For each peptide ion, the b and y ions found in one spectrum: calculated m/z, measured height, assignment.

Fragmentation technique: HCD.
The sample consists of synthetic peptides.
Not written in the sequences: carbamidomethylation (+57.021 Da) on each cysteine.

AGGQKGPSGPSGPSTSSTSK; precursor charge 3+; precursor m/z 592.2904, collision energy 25
129.066 9 b2
147.113 2 y1
186.087 7 b3
234.145 3 y2
298.661 1 b7²⁺
314.146 11 b4
335.193 2 y3
342.177 1 b8²⁺
370.688 8 b9²⁺
397.698 84 y8²⁺
419.214 9 b10²⁺
422.225 4 y4
426.209 36 y9²⁺
442.241 5 b5
462.730 26 b11²⁺
491.241 35 b12²⁺
499.262 6 b6
509.257 17 y5
518.251 73 y11²⁺
539.767 3 b13²⁺
546.762 37 y12²⁺
583.283 5 b14²⁺
590.278 2 y13²⁺
610.304 14 y6
633.807 2 b15²⁺
638.804 5 y14²⁺
667.315 16 y15²⁺
683.347 23 b8
697.336 18 y7
731.363 13 y16²⁺
740.369 61 b9
794.389 100 y8
795.392 49 y17²⁺
814.879 2 b19²⁺
823.903 21 y18²⁺
851.411 44 y9
852.413 37 y19²⁺
924.453 17 b11
938.443 30 y10
981.475 29 b12
1035.495 5 y11
1179.549 2 y13

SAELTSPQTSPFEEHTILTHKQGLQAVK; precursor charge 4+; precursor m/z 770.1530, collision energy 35
147.113 30 y1
159.076 100 b2
246.181 11 y2
288.119 80 b3
317.218 10 y3
401.203 9 b4
445.277 8 y4
502.251 4 b5
555.325 7 y10²⁺
589.283 6 b6
615.382 15 y6
743.441 11 y7
787.462 7 y14²⁺
830.443 4 y22³⁺
871.536 16 y8
916.505 9 y16²⁺
990.039 4 y17²⁺
1008.595 10 y9
1038.565 18 y18²⁺
1082.081 11 y19²⁺
1109.643 18 y10
1132.605 8 y20²⁺
1222.727 17 y11
1436.858 5 y13

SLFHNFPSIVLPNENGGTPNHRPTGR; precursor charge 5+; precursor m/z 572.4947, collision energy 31
175.119 11 y1
201.123 15 b2
243.129 13 b4²⁺
333.188 3 y3
362.204 3 y6²⁺
373.685 3 b6²⁺
419.226 3 y7²⁺
422.211 3 b7²⁺
430.241 11 y4
465.727 4 b8²⁺
467.752 43 y8²⁺
485.251 6 b4
518.276 13 y9²⁺
522.269 9 b9²⁺
535.261 100 y15³⁺
546.786 17 y10²⁺
571.803 5 b10²⁺
572.956 29 y16³⁺
575.297 75 y11²⁺
599.294 12 b5
632.319 56 y12²⁺
696.840 30 y13²⁺
746.362 45 b6
753.861 37 y14²⁺
798.414 2 b14²⁺
802.388 47 y15²⁺
810.409 5 b22³⁺
843.415 3 b7
858.930 3 y16²⁺
908.464 5 y17²⁺
912.457 21 b17²⁺
930.447 19 b8
1008.522 3 y19²⁺
1043.531 16 b9
1142.599 15 b10
1255.683 4 b11

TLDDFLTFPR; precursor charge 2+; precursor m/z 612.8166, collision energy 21
175.119 1 y1
215.139 50 b2
272.172 26 y2
330.166 13 b3
419.240 26 y3
445.193 10 b4
505.751 1 y8²⁺
520.288 40 y4
562.293 5 y9²⁺
592.261 13 b5
633.372 33 y5
705.345 12 b6
780.440 14 y6
806.393 7 b7
895.467 17 y7
953.461 5 b8
1010.494 100 y8
1050.514 1 b9
1123.578 1 y9